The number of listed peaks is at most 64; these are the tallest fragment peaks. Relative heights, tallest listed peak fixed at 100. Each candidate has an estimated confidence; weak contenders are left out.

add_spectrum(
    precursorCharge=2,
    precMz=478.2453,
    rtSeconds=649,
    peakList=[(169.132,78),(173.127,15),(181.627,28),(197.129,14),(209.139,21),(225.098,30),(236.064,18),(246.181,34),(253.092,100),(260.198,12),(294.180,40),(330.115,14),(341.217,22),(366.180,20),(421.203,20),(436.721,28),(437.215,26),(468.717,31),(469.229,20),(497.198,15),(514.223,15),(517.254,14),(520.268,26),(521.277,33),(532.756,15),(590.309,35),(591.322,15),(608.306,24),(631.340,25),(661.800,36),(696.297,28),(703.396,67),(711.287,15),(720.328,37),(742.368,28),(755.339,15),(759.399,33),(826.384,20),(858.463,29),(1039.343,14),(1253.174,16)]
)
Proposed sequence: DHLDTNLK (90%)
Modified residues: none
Calculated monoisotopic mass: 954.4771 Da
Share of listed intensity explained: 26%
Backbone bonds with an ion: 3 of 7
From protein: Polyphosphatidylinositol phosphatase INP53 (INP53, Q12271)
Organism: Saccharomyces cerevisiae
Observed mass: 954.476 Da
Residues the ladder does not order: D1-H2, D4-N6, L7-K8
Ions assigned: b2 (253.092), y6 (703.396), y5 (590.309), a2 (225.098), b6 (696.297), b3 (366.180), y2 (260.198)

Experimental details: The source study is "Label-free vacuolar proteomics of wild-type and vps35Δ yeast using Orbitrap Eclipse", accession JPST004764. Species of origin: Saccharomyces cerevisiae. Vacuole isolation from stationary-phase cells; digestion with the Preomics iST kit; label-free DDA on an Orbitrap Eclipse with FAIMS (-45/-65 V); Proteome Discoverer search against UniProt yeast, 1% FDR. Sample conditions: strain: BY4741; material: isolated vacuoles; genotype: vps35 deletion; time: stationary phase. Enzyme: trypsin. The mass spectrometer used was Orbitrap Eclipse, with HCD as the fragmentation method.